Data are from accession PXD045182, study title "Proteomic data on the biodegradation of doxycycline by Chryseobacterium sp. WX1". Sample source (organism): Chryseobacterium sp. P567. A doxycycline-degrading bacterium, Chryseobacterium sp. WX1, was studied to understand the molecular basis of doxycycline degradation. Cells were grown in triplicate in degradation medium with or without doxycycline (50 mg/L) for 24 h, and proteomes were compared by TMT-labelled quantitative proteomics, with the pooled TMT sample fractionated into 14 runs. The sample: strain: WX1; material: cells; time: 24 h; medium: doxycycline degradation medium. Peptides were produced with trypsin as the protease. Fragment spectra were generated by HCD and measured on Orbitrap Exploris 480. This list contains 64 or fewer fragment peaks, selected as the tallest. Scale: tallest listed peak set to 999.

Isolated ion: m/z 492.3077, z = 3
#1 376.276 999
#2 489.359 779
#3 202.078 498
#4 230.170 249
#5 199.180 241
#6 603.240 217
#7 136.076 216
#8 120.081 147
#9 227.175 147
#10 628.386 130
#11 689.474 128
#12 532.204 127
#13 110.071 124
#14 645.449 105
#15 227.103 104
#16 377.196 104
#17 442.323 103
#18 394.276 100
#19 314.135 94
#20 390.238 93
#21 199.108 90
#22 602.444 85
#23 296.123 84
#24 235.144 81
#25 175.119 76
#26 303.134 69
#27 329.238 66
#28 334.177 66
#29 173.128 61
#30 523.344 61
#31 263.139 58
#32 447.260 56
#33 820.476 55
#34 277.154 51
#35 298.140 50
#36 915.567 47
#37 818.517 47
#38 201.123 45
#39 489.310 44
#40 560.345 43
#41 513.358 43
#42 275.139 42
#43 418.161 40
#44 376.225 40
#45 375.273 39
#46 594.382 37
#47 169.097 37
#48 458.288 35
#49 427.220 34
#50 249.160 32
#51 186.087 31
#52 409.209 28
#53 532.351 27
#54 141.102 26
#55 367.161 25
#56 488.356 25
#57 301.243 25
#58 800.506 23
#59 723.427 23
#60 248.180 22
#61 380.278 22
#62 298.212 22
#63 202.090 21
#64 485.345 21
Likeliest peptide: LLYVAPESLIK[TMT6plex]
How sure: confident
Also possible: none found
Formula: C68[13C]4H120N13[15N]O18; Intensity explained: 63%; Backbone bonds with an ion: 9 of 10; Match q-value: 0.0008; Neutral mass: 1473.901 Da; Order not shown by the fragments: none
Marked peaks: 376.276 y1 +K[TMT6plex] | 489.359 y2 +I | 602.444 y3 +L | 689.474 y4 +S | 818.517 y5 +E | 915.567 y6 +P | 458.288 y6^2+ | 227.175 b2 +LL | 390.238 b3 +Y | 489.310 b4 +V | 560.345 b5 +A | 800.506 y5-H2O | 199.180 a2 | 532.351 a5 | 141.102 int. AP-CO | 169.097 int. AP | 173.128 int. SL-CO | 199.108 int. PE-CO | 201.123 int. SL | 227.103 int. PE | 235.144 int. YV-CO | 249.160 int. LY-CO | 263.139 int. YV | 277.154 int. LY | 296.123 int. PES-H2O | 298.140 int. APE | 314.135 int. PES | 334.177 int. YVA | 376.225 int. LYV | 427.220 int. PESL | 447.260 int. LYVA | 136.076 Imm-Y | 230.170 tag ion